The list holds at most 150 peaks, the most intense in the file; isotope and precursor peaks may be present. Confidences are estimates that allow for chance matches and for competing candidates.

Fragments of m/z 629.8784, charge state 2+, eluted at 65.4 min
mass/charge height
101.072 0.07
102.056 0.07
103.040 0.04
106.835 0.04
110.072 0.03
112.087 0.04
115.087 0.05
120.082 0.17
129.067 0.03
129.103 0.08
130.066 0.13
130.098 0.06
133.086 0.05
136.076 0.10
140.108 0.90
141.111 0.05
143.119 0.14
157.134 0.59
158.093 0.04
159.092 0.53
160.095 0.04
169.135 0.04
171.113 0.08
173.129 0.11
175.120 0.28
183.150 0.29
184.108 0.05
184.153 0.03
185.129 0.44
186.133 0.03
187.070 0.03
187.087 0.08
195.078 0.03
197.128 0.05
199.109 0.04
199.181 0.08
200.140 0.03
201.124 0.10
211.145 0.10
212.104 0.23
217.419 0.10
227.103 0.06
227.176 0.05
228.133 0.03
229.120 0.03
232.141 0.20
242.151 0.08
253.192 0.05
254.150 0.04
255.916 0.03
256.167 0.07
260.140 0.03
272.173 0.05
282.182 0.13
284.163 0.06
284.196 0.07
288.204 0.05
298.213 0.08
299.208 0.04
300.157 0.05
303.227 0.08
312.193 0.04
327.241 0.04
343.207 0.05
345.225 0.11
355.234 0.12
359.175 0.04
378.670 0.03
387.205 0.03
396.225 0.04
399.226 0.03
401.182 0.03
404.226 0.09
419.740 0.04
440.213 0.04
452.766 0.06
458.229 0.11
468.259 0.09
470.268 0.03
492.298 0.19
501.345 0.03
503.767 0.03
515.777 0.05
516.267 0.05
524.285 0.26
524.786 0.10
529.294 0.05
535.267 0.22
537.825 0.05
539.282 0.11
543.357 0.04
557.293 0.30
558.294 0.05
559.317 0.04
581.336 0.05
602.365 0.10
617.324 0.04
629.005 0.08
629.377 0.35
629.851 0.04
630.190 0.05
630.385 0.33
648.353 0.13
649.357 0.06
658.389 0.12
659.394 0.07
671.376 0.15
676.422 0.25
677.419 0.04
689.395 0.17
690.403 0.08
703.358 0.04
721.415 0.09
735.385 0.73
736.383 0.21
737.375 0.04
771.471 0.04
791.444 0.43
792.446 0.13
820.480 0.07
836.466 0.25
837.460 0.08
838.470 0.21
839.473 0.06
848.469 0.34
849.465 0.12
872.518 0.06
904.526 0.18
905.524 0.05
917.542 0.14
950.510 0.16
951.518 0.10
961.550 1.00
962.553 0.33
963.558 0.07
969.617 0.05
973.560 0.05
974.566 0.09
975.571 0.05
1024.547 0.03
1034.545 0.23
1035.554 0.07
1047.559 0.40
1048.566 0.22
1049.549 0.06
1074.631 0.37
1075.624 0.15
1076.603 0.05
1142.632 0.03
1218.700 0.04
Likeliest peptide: ALLGLDK(prop)FLGR (90%)
Modifications: propionylation on K7
Chemical formula: C59H99N15O15
Monoisotopic mass: 1257.7445 Da
Matched intensity: 30%
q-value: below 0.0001
From protein: Rab11 family-interacting protein 1 (RAB11FIP1, Q6WKZ4)
Species: Homo sapiens
Measured neutral mass: 1257.742 Da
Marked peaks: 175.120 = y1; 232.141 = y2; 345.225 = y3; 492.298 = y4; 676.422 = y5; 791.444 = y6; 396.225 = y6++; 904.526 = y7; 452.766 = y7++; 961.550 = y8; 1074.631 = y9; 537.825 = y9++; 185.129 = b2; 298.213 = b3; 355.234 = b4; 158.093 = y1-NH3; 157.134 = a2; 327.241 = a4; 284.196 = internal LLG; 399.226 = internal LGLD; 112.087 = Imm-R-NH3; 120.082 = Imm-F; 186.133 = b2 13C; 677.419 = y5 13C; 792.446 = y6 13C; 905.524 = y7 13C; 962.553 = y8 13C; 963.558 = y8 13C2

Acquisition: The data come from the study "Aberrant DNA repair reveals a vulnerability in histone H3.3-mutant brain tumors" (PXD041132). Sample origin: Homo sapiens. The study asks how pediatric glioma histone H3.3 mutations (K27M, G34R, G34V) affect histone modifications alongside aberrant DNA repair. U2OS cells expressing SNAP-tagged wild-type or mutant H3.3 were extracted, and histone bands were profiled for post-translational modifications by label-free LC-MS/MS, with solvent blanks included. Conditions of this sample: strain: U2OS; material: cells (histone gel bands from total extract). The digesting enzyme was trypsin. Setup: Q Exactive HF, HCD.